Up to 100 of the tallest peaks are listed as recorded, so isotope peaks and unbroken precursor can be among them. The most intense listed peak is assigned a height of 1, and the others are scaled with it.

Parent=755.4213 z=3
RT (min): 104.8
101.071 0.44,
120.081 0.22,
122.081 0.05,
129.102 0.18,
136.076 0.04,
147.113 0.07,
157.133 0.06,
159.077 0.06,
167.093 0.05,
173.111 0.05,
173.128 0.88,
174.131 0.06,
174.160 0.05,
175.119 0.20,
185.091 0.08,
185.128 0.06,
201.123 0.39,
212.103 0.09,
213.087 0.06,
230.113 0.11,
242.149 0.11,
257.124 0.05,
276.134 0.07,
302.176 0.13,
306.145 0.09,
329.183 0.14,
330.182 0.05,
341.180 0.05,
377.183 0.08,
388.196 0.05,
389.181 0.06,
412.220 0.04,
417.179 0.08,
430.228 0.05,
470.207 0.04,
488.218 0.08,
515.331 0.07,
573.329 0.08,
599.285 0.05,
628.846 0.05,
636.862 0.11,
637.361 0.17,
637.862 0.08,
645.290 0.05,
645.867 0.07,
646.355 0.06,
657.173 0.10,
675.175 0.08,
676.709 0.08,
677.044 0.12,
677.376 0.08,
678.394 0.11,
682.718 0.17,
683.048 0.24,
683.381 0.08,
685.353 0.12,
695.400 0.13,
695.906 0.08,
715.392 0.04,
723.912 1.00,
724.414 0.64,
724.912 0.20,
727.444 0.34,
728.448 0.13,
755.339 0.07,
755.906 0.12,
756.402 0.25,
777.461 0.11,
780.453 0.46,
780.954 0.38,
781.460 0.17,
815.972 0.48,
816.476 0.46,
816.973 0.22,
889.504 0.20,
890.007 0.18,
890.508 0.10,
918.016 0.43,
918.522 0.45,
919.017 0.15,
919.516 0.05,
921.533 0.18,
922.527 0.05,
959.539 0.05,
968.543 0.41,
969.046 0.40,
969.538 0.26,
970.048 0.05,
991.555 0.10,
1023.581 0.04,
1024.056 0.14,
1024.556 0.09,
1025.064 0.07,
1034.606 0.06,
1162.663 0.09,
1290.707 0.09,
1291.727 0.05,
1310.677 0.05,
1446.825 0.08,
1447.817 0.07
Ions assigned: y1 at 175.119, y6 at 727.444, y7 at 921.533, y8 at 1034.606, y9 at 1162.663, y10^2 at 645.867, y11^2 at 695.400, y12 at 1446.825, y12^2 at 723.912, y13^2 at 780.453, y14^2 at 815.972, y15^2 at 889.504, y16^2 at 918.016, y17^2 at 968.543, b2 at 201.123, b3 at 329.183, b4 at 430.228, y9-NH3^2 at 573.329, y10-H2O^2 at 636.862, y12-NH3^2 at 715.392, y17-H2O^2 at 959.539, y18-NH3^2 at 1024.056, b4-H2O at 412.220, a2 at 173.128, int(AI-CO) at 157.133, int(TG) at 159.077, int(AI) at 185.128, int(QT-H2O) at 212.103, int(QT) at 230.113, int(LQ) at 242.149, int(QQ) at 257.124, int(GFA) at 276.134, int(TGF) at 306.145, int(TGFA) at 377.183, Imm-Q at 101.071, Imm-F at 120.081, a2 13C at 174.131, y11^2 13C at 695.906, y12^2 13C at 724.414, y12^2 13C2 at 724.912, y6 13C at 728.448, y13^2 13C at 780.954, y13^2 13C2 at 781.460, y14^2 13C at 816.476, y14^2 13C2 at 816.973, y15^2 13C at 890.007, y15^2 13C2 at 890.508, y16^2 13C at 918.522, y16^2 13C2 at 919.017, y16^2 13C3 at 919.516, y17^2 13C at 969.046, y18-NH3^2 13C at 1024.556, y18-NH3^2 13C2 at 1025.064, y12 13C at 1447.817
Interpretation: SLQTGFAIGVQQLH[Carbamidomethyl]PTLIQR [fairly confident]
Modifications: carbamidomethylation on H14 | Calculated monoisotopic mass: 2263.2437 Da | From protein: RNA-binding protein 38 (RBM38, Q9H0Z9) | Protein positions: 117-136 | Species: Homo sapiens | Observed mass: 2263.242 Da

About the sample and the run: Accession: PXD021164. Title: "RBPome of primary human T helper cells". The specimen is from Homo sapiens. The sample: material: induced regulatory CD4+ T cells; treatment: UV crosslinking; extract: oligo-dT RNA interactome capture eluate, RNase treated. Digestion enzyme: trypsin. The instrument was Q Exactive HF, and the fragmentation method was HCD.